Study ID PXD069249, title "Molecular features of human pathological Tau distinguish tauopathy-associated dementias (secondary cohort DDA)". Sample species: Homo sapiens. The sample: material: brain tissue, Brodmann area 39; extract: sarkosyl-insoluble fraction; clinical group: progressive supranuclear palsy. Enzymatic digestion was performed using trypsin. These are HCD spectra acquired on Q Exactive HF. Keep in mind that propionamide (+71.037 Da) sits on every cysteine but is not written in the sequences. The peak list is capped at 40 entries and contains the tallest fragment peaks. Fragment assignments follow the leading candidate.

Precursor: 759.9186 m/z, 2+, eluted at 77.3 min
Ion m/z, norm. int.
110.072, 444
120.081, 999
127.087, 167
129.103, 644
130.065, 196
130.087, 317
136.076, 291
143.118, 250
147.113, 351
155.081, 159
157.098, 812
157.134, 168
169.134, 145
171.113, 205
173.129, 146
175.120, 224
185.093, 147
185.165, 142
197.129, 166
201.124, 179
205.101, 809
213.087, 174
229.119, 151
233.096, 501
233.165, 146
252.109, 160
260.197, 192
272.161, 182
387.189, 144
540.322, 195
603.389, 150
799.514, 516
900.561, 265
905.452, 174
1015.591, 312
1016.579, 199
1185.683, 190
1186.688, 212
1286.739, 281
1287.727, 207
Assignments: 147.113 (y1+); 260.197 (y2+); 603.389 (y5+); 799.514 (y7+); 900.561 (y8+); 1015.591 (y9+); 1185.683 (y11+); 1286.739 (y12+); 233.096 (b2+); 129.103 (y1-H2O+); 130.087 (y1-NH3+); 205.101 (a2+); 272.161 (int. TGL); 387.189 (int. TGLD); 540.322 (int. PVLMV); 1186.688 (y11+ M+1)
Match: TMTGLDTPVLMVIK, 0.99
Molecular formula: C67H119N15O20S2
Mass error: +1.9 ppm
Matched intensity: 47%
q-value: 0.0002
Taxon: Homo sapiens
Measured neutral mass: 1517.823 Da
Order not fixed by the main ion series: T1-M2, G4-L5, P8-V9, L10-V12